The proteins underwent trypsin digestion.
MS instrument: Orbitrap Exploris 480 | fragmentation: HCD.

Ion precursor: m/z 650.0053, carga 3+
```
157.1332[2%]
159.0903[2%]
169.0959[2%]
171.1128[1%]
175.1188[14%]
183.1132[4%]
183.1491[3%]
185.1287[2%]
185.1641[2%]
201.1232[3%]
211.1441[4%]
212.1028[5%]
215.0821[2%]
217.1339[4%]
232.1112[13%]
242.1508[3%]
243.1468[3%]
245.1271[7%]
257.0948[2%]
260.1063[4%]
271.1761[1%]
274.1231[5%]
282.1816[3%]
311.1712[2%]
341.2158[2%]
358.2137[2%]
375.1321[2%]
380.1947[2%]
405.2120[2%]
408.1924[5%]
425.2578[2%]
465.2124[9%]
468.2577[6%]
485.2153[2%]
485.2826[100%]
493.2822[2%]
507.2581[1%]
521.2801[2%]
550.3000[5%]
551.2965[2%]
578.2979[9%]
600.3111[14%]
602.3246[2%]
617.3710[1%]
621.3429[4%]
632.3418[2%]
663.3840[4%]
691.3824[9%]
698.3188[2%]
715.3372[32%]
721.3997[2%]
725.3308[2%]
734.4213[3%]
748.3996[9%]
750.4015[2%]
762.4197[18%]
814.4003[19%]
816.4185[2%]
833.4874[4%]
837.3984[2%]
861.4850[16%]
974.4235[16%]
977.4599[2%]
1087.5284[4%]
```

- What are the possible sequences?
  LPFYGIAVLC(+57.02)VDDPNVR (0.99)

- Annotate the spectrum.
  157.1332 IA-CO internal, 171.1128 GI internal, 175.1188 y1, 183.1491 a2, 185.1287 IA internal, 211.1441 b2, 212.1028 PN internal, 217.1339 PF-CO internal, 232.1112 C(+57.02)V-CO internal, 242.1508 GIA internal, 243.1468 y4++, 245.1271 PF internal, 260.1063 C(+57.02)V internal, 274.1231 LC(+57.02) internal, 311.1712 PNV internal, 341.2158 GIAV internal, 358.2137 b3, 375.1321 C(+57.02)VD internal, 405.2120 YGIA internal, 408.1924 PFY internal, 465.2124 PFYG internal, 468.2577 y4-NH3, 485.2826 y4, 493.2822 a4, 521.2801 b4, 550.3000 a5, 578.2979 b5, 600.3111 y5, 663.3840 a6, 691.3824 b6, 698.3188 y6-NH3, 715.3372 y6, 734.4213 a7, 762.4197 b7, 814.4003 y7, 833.4874 a8, 861.4850 b8, 1087.5284 y9